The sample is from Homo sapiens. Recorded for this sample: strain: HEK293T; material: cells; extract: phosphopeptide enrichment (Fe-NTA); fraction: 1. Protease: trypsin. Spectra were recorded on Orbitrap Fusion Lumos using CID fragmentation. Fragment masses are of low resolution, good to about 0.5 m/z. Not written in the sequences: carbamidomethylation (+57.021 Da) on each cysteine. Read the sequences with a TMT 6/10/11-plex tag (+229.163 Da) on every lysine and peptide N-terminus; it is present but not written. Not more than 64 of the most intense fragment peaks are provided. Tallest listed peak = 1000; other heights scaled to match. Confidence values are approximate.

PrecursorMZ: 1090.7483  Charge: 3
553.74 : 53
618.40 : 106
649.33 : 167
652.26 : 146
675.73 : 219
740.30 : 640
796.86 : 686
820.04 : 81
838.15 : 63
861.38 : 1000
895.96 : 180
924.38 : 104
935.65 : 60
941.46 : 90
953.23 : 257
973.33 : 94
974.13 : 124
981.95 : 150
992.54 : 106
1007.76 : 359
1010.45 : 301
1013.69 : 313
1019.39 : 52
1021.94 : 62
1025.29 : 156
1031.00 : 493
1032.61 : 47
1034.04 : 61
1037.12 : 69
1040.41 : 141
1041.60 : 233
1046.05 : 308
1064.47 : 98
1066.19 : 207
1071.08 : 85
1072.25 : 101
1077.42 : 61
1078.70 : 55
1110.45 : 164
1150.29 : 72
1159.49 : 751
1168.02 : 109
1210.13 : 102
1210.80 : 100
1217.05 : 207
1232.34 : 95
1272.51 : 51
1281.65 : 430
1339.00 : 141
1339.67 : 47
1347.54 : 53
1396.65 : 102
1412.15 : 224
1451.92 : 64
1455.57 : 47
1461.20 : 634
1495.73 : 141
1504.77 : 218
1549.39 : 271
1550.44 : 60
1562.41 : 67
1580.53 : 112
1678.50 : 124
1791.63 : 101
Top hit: DLGHPVEEEDELES[+79.9663]GDQEDEDDESED [0.99]
Mods: phosphorylation on S14
Formula: C124[13C]4H190N30[15N]O67P
Precursor error: -0.8 ppm
Bonds covered: 16 of 25
Protein match: General vesicular transport factor p115 (USO1, O60763)
Organism: Homo sapiens
Observed mass: 3269.223 Da
Cleavage: one end was not made by the enzyme
Residues whose order the peaks leave open: D1-H4, P5-E8, S14-G15, Q17-E18, E25-D26
Peak assignments:
m/z 553.74: b8²⁺
m/z 618.40: b9²⁺
m/z 652.26: b4
m/z 675.73: b10²⁺
m/z 740.30: b11²⁺
m/z 796.86: b12²⁺
m/z 838.15: y7
m/z 861.38: b13²⁺
m/z 895.96: b14-H3PO4²⁺
m/z 924.38: b15-H3PO4²⁺
m/z 953.23: y8
m/z 973.33: b15²⁺
m/z 981.95: b16-H3PO4²⁺
m/z 1021.94: b16-H2O²⁺
m/z 1031.00: b16²⁺
m/z 1046.05: b17-H3PO4²⁺
m/z 1110.45: b18-H3PO4²⁺
m/z 1159.49: b18²⁺
m/z 1168.02: b19-H3PO4²⁺
m/z 1210.13: y10
m/z 1217.05: b19²⁺
m/z 1272.51: b20-H2O²⁺
m/z 1281.65: b20²⁺
m/z 1339.00: b21²⁺
m/z 1347.54: b22-H3PO4²⁺
m/z 1396.65: b22²⁺
m/z 1412.15: b23-H3PO4²⁺
m/z 1451.92: b23-H2O²⁺
m/z 1455.57: b24-H3PO4²⁺
m/z 1461.20: b23²⁺
m/z 1495.73: b24-H2O²⁺
m/z 1504.77: b24²⁺
m/z 1549.39: y13
m/z 1550.44: y13+i
m/z 1580.53: y14-H3PO4
m/z 1678.50: y14
m/z 1791.63: y15